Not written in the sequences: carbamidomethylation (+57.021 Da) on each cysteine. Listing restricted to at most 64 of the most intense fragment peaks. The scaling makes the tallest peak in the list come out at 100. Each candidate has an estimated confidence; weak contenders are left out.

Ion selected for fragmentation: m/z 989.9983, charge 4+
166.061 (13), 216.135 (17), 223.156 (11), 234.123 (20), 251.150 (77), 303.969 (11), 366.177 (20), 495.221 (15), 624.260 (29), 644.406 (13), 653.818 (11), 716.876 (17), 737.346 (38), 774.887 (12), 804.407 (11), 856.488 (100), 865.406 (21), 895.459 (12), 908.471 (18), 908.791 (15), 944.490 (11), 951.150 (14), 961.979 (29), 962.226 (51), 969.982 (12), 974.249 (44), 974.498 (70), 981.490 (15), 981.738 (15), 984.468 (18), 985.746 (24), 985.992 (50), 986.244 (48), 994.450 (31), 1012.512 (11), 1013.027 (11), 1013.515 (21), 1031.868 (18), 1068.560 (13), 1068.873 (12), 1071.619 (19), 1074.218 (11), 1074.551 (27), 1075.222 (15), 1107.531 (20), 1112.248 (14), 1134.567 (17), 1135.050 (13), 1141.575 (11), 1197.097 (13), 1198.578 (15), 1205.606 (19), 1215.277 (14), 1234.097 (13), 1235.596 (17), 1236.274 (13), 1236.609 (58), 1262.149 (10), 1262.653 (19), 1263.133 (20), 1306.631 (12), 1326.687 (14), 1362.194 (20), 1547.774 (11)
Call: LHDEEIQELQAQIQEQHVQIDM[Oxidation]DVSKPDLTAALR
Confidence: 99%
Competing matches: none
Elemental formula: C168H274N48O60S | Intensity explained: 54% | Bond coverage: 20 of 33 | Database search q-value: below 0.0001 | Source protein: Vimentin (VIM, P48616) | Position in protein: 237-270 | Species: Bos taurus | Measured neutral mass: 3955.964 Da | Order not fixed by the main ion series: L1-H2, E15-Q16, V18-I20, M22-V24, S25-K26, P27-D28, L29-R34
Assignments:
* 216.14 = SK internal
* 223.16 = a2
* 251.15 = b2
* 366.18 = b3
* 495.22 = b4
* 624.26 = b5
* 644.41 = y6
* 653.82 = b11++
* 716.88 = y13++
* 737.35 = b6
* 856.49 = y8
* 865.41 = b7
* 944.49 = y17++
* 985.75 = precursor-NH3++++
* 985.99 = precursor-NH3++++ isotope
* 986.24 = precursor-NH3++++ 2nd isotope
* 994.45 = b8
* 1013.03 = y18++
* 1071.62 = y10
* 1074.22 = y28+++
* 1074.55 = y28+++ isotope
* 1107.53 = b9
* 1141.58 = y20++
* 1197.10 = b20-NH3++
* 1205.61 = b20++
* 1235.60 = b10
* 1236.27 = y32+++
* 1262.15 = y22++
* 1262.65 = y22++ isotope
* 1263.13 = b21++
* 1306.63 = b11
* 1547.77 = b13

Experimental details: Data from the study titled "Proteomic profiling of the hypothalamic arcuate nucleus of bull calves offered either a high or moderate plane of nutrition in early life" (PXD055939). Taxon: Bos taurus. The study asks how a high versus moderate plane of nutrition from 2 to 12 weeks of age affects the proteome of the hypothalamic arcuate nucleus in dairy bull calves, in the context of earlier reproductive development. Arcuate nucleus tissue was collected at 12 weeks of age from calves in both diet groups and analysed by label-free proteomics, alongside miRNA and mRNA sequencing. Tissue homogenised with beads, protein extracted and digested with the PreOmics iST kit; peptides in 3% acetonitrile/0.1% formic acid analysed by label-free nanoLC-MS/MS on an M-Class UPLC coupled to a Q Exactive HF-X; MaxQuant/Andromeda search. Sample conditions: material: hypothalamic arcuate nucleus. Digest: trypsin. Fragmentation: HCD.